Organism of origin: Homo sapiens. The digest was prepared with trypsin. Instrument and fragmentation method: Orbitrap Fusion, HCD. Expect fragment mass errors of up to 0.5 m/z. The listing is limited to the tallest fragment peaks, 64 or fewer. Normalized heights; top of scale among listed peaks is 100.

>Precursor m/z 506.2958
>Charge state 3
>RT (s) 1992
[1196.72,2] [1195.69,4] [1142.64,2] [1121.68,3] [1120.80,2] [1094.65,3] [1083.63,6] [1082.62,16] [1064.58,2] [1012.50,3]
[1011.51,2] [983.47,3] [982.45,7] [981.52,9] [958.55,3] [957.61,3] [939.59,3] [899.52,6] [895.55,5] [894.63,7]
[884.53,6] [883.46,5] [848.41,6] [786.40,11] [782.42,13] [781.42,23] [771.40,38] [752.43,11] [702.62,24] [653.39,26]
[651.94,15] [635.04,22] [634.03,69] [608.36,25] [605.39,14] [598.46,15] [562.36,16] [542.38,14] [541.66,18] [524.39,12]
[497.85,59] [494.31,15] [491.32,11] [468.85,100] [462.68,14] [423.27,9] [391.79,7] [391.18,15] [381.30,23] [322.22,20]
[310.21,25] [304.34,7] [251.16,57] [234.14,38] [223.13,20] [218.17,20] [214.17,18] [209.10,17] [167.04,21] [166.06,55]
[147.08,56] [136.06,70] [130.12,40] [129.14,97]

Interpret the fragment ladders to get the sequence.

Precursor at m/z 506.2958 and 3+, hence neutral mass 1515.866 Da.

y series, read from the C-terminus, beginning at water plus a proton (19.018):
y1 147.08: +128.06 = K/Q
y2 310.21: +163.13 = Y
y3 423.27: +113.06 = L/I
y4 524.39: +101.12 = T
y5 653.39: +129.00 = E
y6 781.42: +128.03 = K/Q
y7 894.63: +113.21 = L/I
y8 981.52: +86.89 = S
y9 1082.62: +101.10 = T
y10 1195.69: +113.07 = L/I
What remains between the final y ion and the whole peptide (MH+)? 321.18 = residues left unassigned

b ions, from the N-terminus, starting at a proton (1.007):
b2 251.16: +250.15 = a mass that would fit C + F, or C + M(+15.99), or H + L/I, or S + Y
b3 322.22: +71.06 = A
b? 1094.65: +772.43 = residues left unassigned
Whole peptide (MH+, less water) minus the last b ion: 404.21 = residues left unassigned

That gives [250.15 Da]ALTSL(K/Q)ETLY(K/Q); these steps do not settle the rest. L is written for L/I.

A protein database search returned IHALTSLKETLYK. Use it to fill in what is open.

Gap 250.15 -> IH (250.143)
Peptide mass: 1515.866 Da (calculated).

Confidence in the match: confident, 99%
Peaks accounted for: 129.14 is y1-H2O, 136.06 is Imm-Y, 147.08 is y1, 218.17 is b4(2+), 223.13 is a2, 251.16 is b2, 310.21 is y2, 322.22 is b3, 391.18 is y6(2+), 423.27 is y3, 468.85 is y12(3+), 491.32 is y8(2+), 524.39 is y4, 541.66 is y9(2+), 598.46 is y10(2+), 605.39 is b6-H2O, 634.03 is y11(2+), 653.39 is y5, 702.62 is y12(2+), 781.42 is y6, 782.42 is y6 iso1, 894.63 is y7, 895.55 is y7 iso1, 981.52 is y8, 982.45 is y8 iso1, 1064.58 is y9-H2O, 1082.62 is y9, 1083.63 is y9 iso1, 1094.65 is b10, 1195.69 is y10, 1196.72 is y10 iso1